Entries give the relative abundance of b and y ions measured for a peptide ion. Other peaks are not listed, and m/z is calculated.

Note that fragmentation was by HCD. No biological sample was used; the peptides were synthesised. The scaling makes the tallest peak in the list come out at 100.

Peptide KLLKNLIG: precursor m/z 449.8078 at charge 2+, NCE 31
(189.12,45%) <y(2)>
(242.19,36%) <b(2)>
(299.21,2%) <b(5)^2>
(302.21,2%) <y(3)>
(355.27,43%) <b(3)>
(355.75,29%) <b(6)^2>
(412.29,9%) <b(7)^2>
(483.37,21%) <b(4)>
(544.35,25%) <y(5)>
(597.41,14%) <b(5)>
(657.43,36%) <y(6)>
(710.49,100%) <b(6)>
(770.51,20%) <y(7)>

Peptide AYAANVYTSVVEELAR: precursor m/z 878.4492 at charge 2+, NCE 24
(175.12,3%) <y(1)>
(235.11,16%) <b(2)>
(246.16,5%) <y(2)>
(306.14,29%) <b(3)>
(359.24,4%) <y(3)>
(377.18,11%) <b(4)>
(488.28,5%) <y(4)>
(491.22,11%) <b(5)>
(590.29,33%) <b(6)>
(617.33,11%) <y(5)>
(716.39,18%) <y(6)>
(753.36,5%) <b(7)>
(761.40,2%) <y(14)^2>
(815.46,10%) <y(7)>
(854.40,3%) <b(8)>
(902.49,22%) <y(8)>
(941.44,1%) <b(9)>
(1003.54,41%) <y(9)>
(1166.61,100%) <y(10)>
(1265.67,17%) <y(11)>
(1379.72,20%) <y(12)>
(1450.75,7%) <y(13)>
(1521.79,4%) <y(14)>

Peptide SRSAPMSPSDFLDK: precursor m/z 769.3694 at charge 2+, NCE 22
(147.11,58%) <y(1)>
(262.14,56%) <y(2)>
(375.22,29%) <y(3)>
(402.21,35%) <b(4)>
(508.73,11%) <b(10)^2>
(522.29,84%) <y(4)>
(582.26,18%) <b(11)^2>
(630.30,19%) <b(6)>
(696.32,16%) <b(13)^2>
(717.33,52%) <b(7)>
(724.35,9%) <y(6)>
(821.40,46%) <y(7)>
(908.44,16%) <y(8)>
(1016.45,100%) <b(10)>
(1136.53,27%) <y(10)>
(1163.52,28%) <b(11)>
(1276.60,49%) <b(12)>
(1294.60,11%) <y(12)>
(1391.63,75%) <b(13)>

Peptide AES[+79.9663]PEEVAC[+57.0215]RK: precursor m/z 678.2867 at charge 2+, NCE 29
(147.11,6%) <y(1)>
(201.09,10%) <b(2)>
(368.09,18%) <b(3)>
(381.70,3%) <y(6)^2>
(446.22,3%) <y(7)^2>
(463.24,8%) <y(3)>
(494.75,100%) <y(8)^2>
(534.28,31%) <y(4)>
(578.25,16%) <y(9)^2>
(633.35,21%) <y(5)>
(762.39,33%) <y(6)>
(891.44,9%) <y(7)>
(988.49,49%) <y(8)>

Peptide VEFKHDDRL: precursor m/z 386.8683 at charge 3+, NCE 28
(132.10,2%) <y(1)>
(229.12,10%) <b(2)>
(288.20,14%) <y(2)>
(328.16,45%) <y(5)^2>
(392.21,27%) <y(6)^2>
(403.23,32%) <y(3)>
(465.74,51%) <y(7)^2>
(518.26,38%) <y(4)>
(530.26,50%) <y(8)^2>
(655.32,100%) <y(5)>
(783.41,16%) <y(6)>

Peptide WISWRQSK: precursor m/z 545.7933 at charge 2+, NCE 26
(147.11,3%) <y(1)>
(234.14,3%) <y(2)>
(300.17,15%) <b(2)>
(387.20,3%) <b(3)>
(396.21,11%) <y(6)^2>
(452.75,10%) <y(7)^2>
(518.30,3%) <y(4)>
(704.38,7%) <y(5)>
(791.42,100%) <y(6)>
(857.44,2%) <b(6)>
(904.50,13%) <y(7)>
(944.47,4%) <b(7)>